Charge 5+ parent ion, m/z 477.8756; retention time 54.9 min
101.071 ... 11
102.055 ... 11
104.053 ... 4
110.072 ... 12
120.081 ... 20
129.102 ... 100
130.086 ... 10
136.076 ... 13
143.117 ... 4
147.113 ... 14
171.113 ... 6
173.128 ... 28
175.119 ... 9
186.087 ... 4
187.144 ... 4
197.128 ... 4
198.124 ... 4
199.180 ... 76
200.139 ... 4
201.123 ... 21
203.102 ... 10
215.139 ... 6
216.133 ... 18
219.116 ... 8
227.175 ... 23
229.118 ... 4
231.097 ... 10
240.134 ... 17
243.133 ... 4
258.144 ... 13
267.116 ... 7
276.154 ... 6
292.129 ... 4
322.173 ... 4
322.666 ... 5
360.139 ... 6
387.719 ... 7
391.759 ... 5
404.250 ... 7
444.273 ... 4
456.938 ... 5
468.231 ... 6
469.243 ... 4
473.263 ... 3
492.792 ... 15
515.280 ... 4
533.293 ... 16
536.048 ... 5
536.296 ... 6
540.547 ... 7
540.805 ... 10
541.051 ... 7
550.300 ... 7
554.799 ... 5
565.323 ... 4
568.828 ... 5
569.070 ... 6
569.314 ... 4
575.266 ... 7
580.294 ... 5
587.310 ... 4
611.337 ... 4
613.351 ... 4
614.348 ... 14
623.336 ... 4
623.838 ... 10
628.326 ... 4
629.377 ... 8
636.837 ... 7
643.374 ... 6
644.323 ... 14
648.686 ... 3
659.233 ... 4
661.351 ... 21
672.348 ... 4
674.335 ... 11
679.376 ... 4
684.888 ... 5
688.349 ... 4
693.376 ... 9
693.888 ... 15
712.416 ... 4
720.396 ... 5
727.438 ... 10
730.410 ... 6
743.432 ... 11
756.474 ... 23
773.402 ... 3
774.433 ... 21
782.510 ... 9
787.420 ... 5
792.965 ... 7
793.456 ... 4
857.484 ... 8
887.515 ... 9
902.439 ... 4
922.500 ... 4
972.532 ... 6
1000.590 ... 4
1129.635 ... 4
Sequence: LISKTEEVVEKELLLQEKEK
Conf.: near certain, 99%
Modifications: none
Formula: C106H185N25O36
Precursor error: +0.1 ppm
Matched intensity: 49%
Bonds covered: 16 of 19
Source protein: Cilia- and flagella-associated protein 58 (CFAP58, Q5T655)
Taxon: Homo sapiens
Fragment matches: 101.071 -> imm Q, 102.055 -> imm E, 129.102 -> y(1)-18, 130.086 -> y(1)-17, 147.113 -> y(1), 199.180 -> a(2), 227.175 -> b(2), 258.144 -> y(2)-18, 276.154 -> y(2), 322.173 -> y(5)-18^2+, 322.666 -> y(5)-17^2+, 360.139 -> internal TEE, 387.719 -> y(6)^2+, 404.250 -> y(3), 515.280 -> y(4)-18, 533.293 -> y(4), 565.323 -> y(9)^2+, 629.377 -> y(10)^2+, 644.323 -> y(5)-17, 648.686 -> y(16)^3+, 661.351 -> y(5), 684.888 -> y(11)-18^2+, 693.376 -> b(12)^2+, 693.888 -> y(11)^2+, 720.396 -> y(18)^3+, 743.432 -> y(12)^2+, 774.433 -> y(6), 792.965 -> y(13)^2+, 857.484 -> y(14)^2+, 887.515 -> y(7), 972.532 -> y(16)^2+, 1000.590 -> y(8), 1129.635 -> y(9)

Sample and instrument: Origin (species): Homo sapiens. Experimental condition: material: ejaculated spermatozoa. The peptides result from digestion with trypsin. Fragmentation mode: HCD.